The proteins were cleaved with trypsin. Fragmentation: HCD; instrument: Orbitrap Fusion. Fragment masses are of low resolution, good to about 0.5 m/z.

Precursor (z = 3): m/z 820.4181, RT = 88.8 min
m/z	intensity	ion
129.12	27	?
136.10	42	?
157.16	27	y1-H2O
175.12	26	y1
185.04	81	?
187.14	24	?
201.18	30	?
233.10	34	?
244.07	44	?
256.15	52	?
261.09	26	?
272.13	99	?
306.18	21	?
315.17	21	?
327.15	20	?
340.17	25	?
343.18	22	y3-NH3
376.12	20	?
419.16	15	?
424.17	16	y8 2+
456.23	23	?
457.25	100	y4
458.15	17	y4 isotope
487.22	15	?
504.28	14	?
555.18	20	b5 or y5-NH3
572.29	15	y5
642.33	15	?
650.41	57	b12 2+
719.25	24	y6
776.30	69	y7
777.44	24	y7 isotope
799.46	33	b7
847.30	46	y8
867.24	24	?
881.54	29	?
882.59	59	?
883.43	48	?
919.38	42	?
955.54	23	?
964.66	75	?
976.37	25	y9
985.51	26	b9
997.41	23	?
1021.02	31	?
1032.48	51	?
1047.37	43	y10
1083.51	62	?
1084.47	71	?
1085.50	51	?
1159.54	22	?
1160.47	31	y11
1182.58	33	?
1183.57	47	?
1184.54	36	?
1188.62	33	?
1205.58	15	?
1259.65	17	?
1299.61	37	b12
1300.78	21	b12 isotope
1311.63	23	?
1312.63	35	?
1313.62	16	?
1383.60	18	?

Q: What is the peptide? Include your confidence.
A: AVVREMISVANEIAEAGFDPQGR
Conf.: confident

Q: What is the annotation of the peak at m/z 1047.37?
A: The ion y10 gives the peak at m/z 1047.37; it corresponds to the last 10 residues (AEAGFDPQGR), charge 1+.

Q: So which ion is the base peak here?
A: The peak at m/z 457.25 is the ion y4, which here means the last 4 residues (PQGR), charge 1+.